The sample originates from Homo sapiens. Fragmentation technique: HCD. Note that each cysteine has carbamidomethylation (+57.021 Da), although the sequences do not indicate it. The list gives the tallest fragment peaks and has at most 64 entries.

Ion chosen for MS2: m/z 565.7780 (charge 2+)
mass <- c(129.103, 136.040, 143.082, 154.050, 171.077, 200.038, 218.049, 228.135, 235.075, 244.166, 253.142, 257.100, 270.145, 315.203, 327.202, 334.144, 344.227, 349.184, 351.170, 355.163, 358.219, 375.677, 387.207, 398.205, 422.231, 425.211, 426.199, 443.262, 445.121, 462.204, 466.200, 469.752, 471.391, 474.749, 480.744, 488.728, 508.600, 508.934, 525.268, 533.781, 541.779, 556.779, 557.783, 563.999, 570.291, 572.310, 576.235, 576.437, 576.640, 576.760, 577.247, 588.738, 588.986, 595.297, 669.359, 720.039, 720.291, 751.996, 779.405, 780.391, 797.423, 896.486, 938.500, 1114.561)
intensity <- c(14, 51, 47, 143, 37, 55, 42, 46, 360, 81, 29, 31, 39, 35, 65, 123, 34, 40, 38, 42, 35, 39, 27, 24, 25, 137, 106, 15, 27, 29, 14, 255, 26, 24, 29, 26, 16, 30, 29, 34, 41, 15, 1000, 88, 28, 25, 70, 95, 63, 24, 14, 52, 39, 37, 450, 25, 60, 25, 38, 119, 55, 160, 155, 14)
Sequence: SM(ox)VQPEQAPK - 99%
Molecular formula: C47H79N13O17S
Monoisotopic mass: 1129.5438 Da
Protein's organism: Homo sapiens
Residues the ladder does not order: S1-M2, P9-K10
Assignments: 129.103 y1-18; 171.077 b2-64; 235.075 b2; 244.166 y2; 270.145 b3-64; 315.203 y3; 334.144 b3; 355.163 int. QPE; 398.205 b4-64; 426.199 int. PEQA; 443.262 y4; 462.204 b4; 533.781 p-64^2; 556.779 p-18^2; 572.310 y5; 669.359 y6; 779.405 y7-18; 780.391 y7-17; 797.423 y7; 896.486 y8